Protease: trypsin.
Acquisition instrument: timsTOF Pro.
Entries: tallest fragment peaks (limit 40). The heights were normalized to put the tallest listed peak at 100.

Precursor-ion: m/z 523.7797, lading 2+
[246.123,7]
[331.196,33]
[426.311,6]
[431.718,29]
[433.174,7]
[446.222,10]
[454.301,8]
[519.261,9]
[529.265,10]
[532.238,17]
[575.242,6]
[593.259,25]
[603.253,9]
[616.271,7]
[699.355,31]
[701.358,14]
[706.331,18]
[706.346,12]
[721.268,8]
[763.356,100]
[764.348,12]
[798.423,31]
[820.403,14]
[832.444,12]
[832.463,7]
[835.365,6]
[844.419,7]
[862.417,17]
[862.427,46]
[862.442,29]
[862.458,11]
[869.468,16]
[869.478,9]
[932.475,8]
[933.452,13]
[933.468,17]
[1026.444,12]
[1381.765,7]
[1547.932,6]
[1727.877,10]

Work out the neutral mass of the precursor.
1045.545 Da, the result of (m/z minus 1.00728) times 2.

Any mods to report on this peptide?
Yes. Present: oxidation on M6.

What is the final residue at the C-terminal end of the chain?
Lysine, K.

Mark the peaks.
331.196 = y3 +PSK, 446.222 = y4 +D, 593.259 = y5 +M(ox), 706.346 = y6 +L, 763.356 = y7 +G, 862.427 = y8 +V, 431.718 = y8++, 933.468 = y9 +A, 454.301 = b5, 575.242 = y5-H2O, 844.419 = y8-H2O, 869.468 = y9-CH4SO, 433.174 = internal-GLM(ox)D

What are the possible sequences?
{"LAVGLM(ox)DPSK": "99%"}

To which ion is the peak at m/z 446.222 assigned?
The ion at m/z 446.222 is y4, corresponding to the last 4 residues (DPSK), charge 1+.

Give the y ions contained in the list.
y3, y4, y5, y6, y7, y8 and y9.

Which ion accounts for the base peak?
The peak at m/z 763.356 belongs to y7, i.e. the last 7 residues (GLMDPSK), charge 1+.

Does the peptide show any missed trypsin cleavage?
Zero.